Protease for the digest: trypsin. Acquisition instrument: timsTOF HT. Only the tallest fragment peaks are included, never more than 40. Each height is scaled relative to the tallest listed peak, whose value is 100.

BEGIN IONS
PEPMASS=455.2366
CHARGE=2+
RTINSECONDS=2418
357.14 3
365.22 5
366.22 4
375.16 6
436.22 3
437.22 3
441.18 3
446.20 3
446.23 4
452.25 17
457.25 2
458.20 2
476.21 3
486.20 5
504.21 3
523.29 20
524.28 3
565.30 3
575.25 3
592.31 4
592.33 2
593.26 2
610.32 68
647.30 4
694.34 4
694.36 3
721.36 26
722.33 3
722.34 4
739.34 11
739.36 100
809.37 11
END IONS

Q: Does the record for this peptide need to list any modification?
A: No, none.

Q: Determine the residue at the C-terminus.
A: That is lysine (K).

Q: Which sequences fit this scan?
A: GLESASFAK
Match confidence: 0.99
Runners-up: none

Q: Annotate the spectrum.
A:
* 365.22 = y3
* 446.23 = precursor-H2O++
* 452.25 = y4
* 523.29 = y5
* 592.31 = y6-H2O
* 610.32 = y6
* 721.36 = y7-H2O
* 722.33 = y7-NH3
* 739.36 = y7

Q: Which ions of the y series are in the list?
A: y3, y4, y5, y6 and y7.

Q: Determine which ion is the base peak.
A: mz=739.36; ion=y7; description=the last 7 residues (ESASFAK), charge 1+

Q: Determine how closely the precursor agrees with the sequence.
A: The theoretical m/z is 455.2374, which gives an error of -1.9 ppm.